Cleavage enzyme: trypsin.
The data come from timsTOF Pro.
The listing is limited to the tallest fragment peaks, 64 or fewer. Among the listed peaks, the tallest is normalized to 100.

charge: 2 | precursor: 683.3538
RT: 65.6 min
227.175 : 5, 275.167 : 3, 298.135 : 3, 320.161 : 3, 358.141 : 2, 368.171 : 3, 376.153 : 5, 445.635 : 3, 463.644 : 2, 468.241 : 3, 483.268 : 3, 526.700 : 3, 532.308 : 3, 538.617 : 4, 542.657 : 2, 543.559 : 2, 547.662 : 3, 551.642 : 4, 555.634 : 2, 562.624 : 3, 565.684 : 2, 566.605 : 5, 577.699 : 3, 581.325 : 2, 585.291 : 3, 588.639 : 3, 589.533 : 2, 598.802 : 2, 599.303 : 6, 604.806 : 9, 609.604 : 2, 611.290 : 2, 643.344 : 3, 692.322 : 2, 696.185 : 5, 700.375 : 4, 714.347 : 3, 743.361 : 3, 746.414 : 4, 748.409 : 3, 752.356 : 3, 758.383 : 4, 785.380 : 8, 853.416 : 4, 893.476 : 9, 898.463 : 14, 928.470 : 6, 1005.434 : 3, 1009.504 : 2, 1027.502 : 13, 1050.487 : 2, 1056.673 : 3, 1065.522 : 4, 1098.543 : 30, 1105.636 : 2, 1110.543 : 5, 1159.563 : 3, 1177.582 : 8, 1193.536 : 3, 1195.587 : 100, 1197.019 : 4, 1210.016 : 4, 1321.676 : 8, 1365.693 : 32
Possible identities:
1. (+57.02)-LPAELAEFYGAK - 90%
Precursor error: -3.3 ppm
Matched intensity: 57%
Backbone bonds with an ion: 9 of 11
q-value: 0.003
Precursor neutral mass: 1364.693 Da
Assignments: y11 (1195.587), precursor (1365.693), y10 (1098.543), y8 (898.463), y9 (1027.502), y11-H2O (1177.582), y7 (785.380), b8 (928.470), internal PAE (298.135), y6 (714.347), y3 (275.167), y5 (585.291), b4 (468.241), b5 (581.325), y9-H2O (1009.504)